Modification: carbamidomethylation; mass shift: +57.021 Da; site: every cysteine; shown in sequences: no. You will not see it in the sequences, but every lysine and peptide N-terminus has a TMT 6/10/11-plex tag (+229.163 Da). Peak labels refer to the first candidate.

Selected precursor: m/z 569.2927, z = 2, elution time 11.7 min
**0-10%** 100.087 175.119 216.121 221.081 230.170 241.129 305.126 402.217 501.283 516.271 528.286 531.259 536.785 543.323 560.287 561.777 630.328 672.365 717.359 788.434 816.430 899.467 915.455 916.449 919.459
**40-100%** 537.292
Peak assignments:
  175.119 y1 +R
  402.217 b2 +GD
  531.259 b3 +E
  630.328 b4 +V
  717.359 b5 +S
  816.430 b6 +V
  305.126 y2-NH3
  543.323 y5-CH4SO
  672.365 y6-CH4SO
  899.467 b7-CH4SO
  788.434 a6
  537.292 prec-CH4SO++
  560.287 prec-H2O++
  230.170 tag ion
Leading candidate: GDEVSVM(ox)R
Certainty: fairly high
PTMs: oxidation on M7
Elemental formula: C43[13C]4H81N12[15N]O17S
Calculated monoisotopic mass: 1136.5699 Da
Mass error: +0.9 ppm
Explained intensity: 85%
Backbone bonds with an ion: 6 of 7
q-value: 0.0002
From protein: Uncharacterized protein (E8L03_15310, A0ABX6NHV0)
Position in protein: 319-326
Species: Oceanidesulfovibrio marinus
Measured neutral mass: 1136.571 Da
Residues whose order the peaks leave open: G1-D2

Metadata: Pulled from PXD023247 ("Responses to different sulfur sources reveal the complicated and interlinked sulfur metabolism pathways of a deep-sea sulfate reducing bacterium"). This one is from Oceanidesulfovibrio marinus. Conditions of this sample: run type: fraction series; strain: CS1; material: cells. Protease: trypsin. Spectra were acquired by HCD fragmentation; the instrument was Q Exactive Plus.